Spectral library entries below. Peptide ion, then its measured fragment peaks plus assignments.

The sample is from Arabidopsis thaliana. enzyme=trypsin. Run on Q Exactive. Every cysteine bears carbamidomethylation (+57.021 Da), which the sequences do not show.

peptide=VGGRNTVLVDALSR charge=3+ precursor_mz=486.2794
picco 136.076: 5;
picco 147.113: 5;
picco 175.119: 12 (y1+);
picco 185.165: 16 (int. VL-CO);
picco 207.982: 4;
picco 213.160: 7 (int. VL);
picco 215.103: 5 (int. VD);
picco 237.992: 6;
picco 245.124: 9 (y2-NH3+);
picco 247.108: 9;
picco 256.002: 9;
picco 262.151: 12 (y2+);
picco 279.161: 23;
picco 284.154: 8 (b6-H2O++);
picco 293.158: 11 (b6++);
picco 319.689: 9;
picco 320.186: 4;
picco 328.695: 77;
picco 331.234: 5;
picco 342.692: 6 (b7++);
picco 349.701: 4;
picco 375.235: 18 (y3+);
picco 385.237: 11;
picco 399.230: 4;
picco 446.272: 54 (y4+);
picco 541.285: 5;
picco 557.315: 11 (a6+);
picco 561.299: 100 (y5+);
picco 567.301: 7 (b6-H2O+);
picco 585.310: 37 (b6+);
picco 640.354: 10;
picco 656.384: 14 (a7+);
picco 660.367: 59 (y6+);
picco 679.381: 26 (y13++);
picco 684.379: 49 (b7+);
picco 696.401: 4;
picco 698.395: 13;
picco 769.469: 10 (a8+);
picco 773.451: 51 (y7+);
picco 797.463: 51 (b8+)
Posterior probability: 0.99

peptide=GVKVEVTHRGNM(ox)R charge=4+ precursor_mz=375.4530
picco 105.034: 26;
picco 123.044: 6;
picco 129.102: 100 (a2+);
picco 183.149: 5;
picco 197.013: 15;
picco 215.023: 8;
picco 225.006: 9;
picco 226.010: 9;
picco 229.117: 6;
picco 243.017: 9;
picco 248.033: 8;
picco 248.973: 9;
picco 287.007: 7;
picco 289.005: 9;
picco 311.097: 8;
picco 314.855: 7;
picco 315.851: 5;
picco 323.017: 20;
picco 341.027: 4;
picco 352.152: 10;
picco 357.066: 31;
picco 357.221: 5;
picco 359.066: 28;
picco 361.693: 12 (y6-CH4SO++);
picco 366.247: 5 (b4-H2O+);
picco 393.693: 14 (y6++);
picco 412.217: 32 (y7-CH4SO++);
picco 426.909: 5;
picco 427.237: 6;
picco 444.219: 19 (y7++);
picco 448.236: 5 (y11+++);
picco 461.750: 10 (y8-CH4SO++);
picco 493.749: 7 (y8++);
picco 513.302: 14 (b5+);
picco 517.264: 6;
picco 517.760: 7;
picco 526.271: 18 (y9-CH4SO++);
picco 558.265: 11 (y9++);
picco 575.807: 15 (y10-CH4SO++);
picco 607.802: 10 (y10++)
Posterior probability: 0.95

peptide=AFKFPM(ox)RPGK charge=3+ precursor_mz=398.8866
picco 84.081: 35 (immonium K-NH3);
picco 101.097: 3;
picco 101.107: 3 (immonium K);
picco 120.081: 79 (immonium F);
picco 129.102: 100 (y1-H2O+);
picco 147.113: 2 (y1+);
picco 175.015: 3;
picco 191.118: 49 (a2+);
picco 199.073: 16;
picco 219.113: 5 (b2+);
picco 231.149: 9;
picco 258.160: 3;
picco 259.143: 3;
picco 263.944: 4;
picco 276.170: 20 (int. FK);
picco 299.161: 7;
picco 301.187: 4 (y3+);
picco 304.165: 4;
picco 319.192: 13 (y6-CH4SO++);
picco 351.191: 29 (y6++);
picco 353.874: 4;
picco 375.206: 5 (y9+++);
picco 377.554: 8 (parent-CH4SO+++);
picco 392.726: 10 (y7-CH4SO++);
picco 423.238: 7 (int. FKF);
picco 424.725: 20 (y7++);
picco 456.773: 5 (y8-CH4SO++);
picco 480.264: 3 (y8-NH3++);
picco 488.773: 15 (y8++);
picco 494.276: 3 (b4+);
picco 509.281: 4;
picco 540.329: 3 (y5-CH4SO+);
picco 562.308: 6 (y9++);
picco 573.280: 5;
picco 604.324: 3 (y5+);
picco 637.378: 28 (y6-CH4SO+);
picco 701.376: 35 (y6+);
picco 720.350: 2 (b6-H2O+);
picco 784.445: 10 (y7-CH4SO+);
picco 848.443: 12 (y7+)
Posterior probability: 0.98